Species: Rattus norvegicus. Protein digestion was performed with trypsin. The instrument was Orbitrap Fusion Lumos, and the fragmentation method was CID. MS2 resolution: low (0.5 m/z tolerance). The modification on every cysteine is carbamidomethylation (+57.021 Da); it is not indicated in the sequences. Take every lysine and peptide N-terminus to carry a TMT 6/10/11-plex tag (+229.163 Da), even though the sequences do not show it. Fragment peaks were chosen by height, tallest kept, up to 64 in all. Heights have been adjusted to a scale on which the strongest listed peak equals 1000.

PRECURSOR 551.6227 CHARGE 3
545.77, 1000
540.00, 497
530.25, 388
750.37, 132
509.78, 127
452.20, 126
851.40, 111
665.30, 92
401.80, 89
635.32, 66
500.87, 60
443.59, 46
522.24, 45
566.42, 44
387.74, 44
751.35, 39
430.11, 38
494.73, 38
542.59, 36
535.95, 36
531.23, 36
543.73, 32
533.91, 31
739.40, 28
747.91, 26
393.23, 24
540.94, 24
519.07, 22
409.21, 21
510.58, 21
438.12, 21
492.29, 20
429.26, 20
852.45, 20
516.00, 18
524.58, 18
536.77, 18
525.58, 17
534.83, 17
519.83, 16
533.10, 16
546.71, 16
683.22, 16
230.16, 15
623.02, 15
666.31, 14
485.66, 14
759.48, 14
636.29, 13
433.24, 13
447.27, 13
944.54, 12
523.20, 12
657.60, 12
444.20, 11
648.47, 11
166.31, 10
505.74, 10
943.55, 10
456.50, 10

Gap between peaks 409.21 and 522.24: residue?
The peaks are 113.03 apart, matching leucine or isoleucine (L/I) with residue mass 113.08.

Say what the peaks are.
y3 +SFR	409.21
y4 +I	522.24
y5 +I	635.32
y6 +D	750.37
y7 +T	851.40
y8++ +H	494.73
b4	665.30
b5++ +H	401.80
b6++ +T	452.20
b7++ +D	509.78
b8++ +I	566.42
b7-H2O++	500.87
precursor-H2O+++	545.77
y4 M+1	523.20
y5 M+1	636.29
b4 M+1	666.31
y6 M+1	751.35
y7 M+1	852.45

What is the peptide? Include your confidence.
1. AYSNHTDIISFR (very strong)